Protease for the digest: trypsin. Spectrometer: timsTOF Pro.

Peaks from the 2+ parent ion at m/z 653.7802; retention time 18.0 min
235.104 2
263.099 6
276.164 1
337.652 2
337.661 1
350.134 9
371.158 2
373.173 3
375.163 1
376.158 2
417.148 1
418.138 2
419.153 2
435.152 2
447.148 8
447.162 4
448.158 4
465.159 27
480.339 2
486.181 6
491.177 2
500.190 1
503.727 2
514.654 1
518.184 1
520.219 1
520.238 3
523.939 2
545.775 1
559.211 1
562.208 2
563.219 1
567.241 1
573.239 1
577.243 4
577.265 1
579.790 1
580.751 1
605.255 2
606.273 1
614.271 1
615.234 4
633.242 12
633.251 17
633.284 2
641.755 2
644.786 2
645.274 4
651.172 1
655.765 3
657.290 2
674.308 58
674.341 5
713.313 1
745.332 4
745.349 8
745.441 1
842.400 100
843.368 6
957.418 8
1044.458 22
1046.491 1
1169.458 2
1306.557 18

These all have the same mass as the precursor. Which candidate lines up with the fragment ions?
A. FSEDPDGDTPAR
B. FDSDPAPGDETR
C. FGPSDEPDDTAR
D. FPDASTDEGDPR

FDSDPAPGDETR, labeled B. Matching the b and y ions to the spectrum gives 1 for A, 15 for B, 4 for C and 0 for D.

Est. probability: 99%
Fragment assignments: 235.104 a2+; 263.099 b2+; 276.164 y2+; 337.661 y6++; 350.134 b3+; 371.158 internal-SDPA; 373.173 y7++; 447.148 b4-H2O+; 465.159 b4+; 520.238 y4+; 562.208 b5+; 567.241 internal-PAPGDE; 577.265 y5+; 605.255 a6+; 615.234 b6-H2O+; 633.251 b6+; 644.786 prec-H2O++; 645.274 prec-NH3++; 657.290 y6-NH3+; 674.308 y6+; 745.349 y7+; 842.400 y8+; 957.418 y9+; 1044.458 y10+; 1306.557 prec+